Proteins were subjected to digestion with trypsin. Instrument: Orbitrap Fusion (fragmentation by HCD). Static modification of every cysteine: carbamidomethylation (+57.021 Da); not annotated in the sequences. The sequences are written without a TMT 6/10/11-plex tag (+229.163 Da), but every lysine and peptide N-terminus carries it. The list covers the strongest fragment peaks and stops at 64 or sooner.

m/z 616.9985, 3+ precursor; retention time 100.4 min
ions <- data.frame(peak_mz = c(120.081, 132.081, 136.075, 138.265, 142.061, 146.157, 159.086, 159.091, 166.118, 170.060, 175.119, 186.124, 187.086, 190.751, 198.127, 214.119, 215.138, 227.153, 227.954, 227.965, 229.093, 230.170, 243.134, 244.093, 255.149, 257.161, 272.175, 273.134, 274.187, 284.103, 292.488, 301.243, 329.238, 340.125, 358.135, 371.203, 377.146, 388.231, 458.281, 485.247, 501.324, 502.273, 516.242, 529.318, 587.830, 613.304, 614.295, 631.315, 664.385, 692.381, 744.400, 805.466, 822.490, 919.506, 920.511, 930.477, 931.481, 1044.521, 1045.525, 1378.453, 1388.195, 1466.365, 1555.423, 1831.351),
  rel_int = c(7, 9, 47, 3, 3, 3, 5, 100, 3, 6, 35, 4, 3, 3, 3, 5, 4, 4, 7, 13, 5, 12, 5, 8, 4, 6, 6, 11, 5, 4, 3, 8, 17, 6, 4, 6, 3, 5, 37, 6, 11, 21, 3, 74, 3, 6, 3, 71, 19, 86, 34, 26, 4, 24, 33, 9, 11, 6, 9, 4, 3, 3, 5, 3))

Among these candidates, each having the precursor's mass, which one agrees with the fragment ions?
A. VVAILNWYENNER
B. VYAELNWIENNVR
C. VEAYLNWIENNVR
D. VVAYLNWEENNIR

Best fit: C
b and y ion matches: 2 for A, 12 for B, 14 for C and 2 for D.

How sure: very strong
Annotation:
- 136.075: immonium Y
- 159.091: immonium W
- 175.119: y1
- 186.124: int NV-CO
- 214.119: int NV
- 215.138: int IE-CO
- 229.093: int NN
- 230.170: intact tag
- 243.134: int IE
- 244.093: int EN
- 257.161: y2-NH3
- 274.187: y2
- 301.243: a1
- 329.238: b1
- 340.125: int ENN-H2O
- 358.135: int ENN
- 371.203: y3-NH3
- 388.231: y3
- 458.281: b2
- 485.247: y4-NH3
- 501.324: a3
- 502.273: y4
- 529.318: b3
- 613.304: y5-H2O
- 631.315: y5
- 664.385: a4
- 692.381: b4
- 744.400: y6
- 805.466: b5
- 919.506: b6
- 930.477: y7
- 1044.521: y8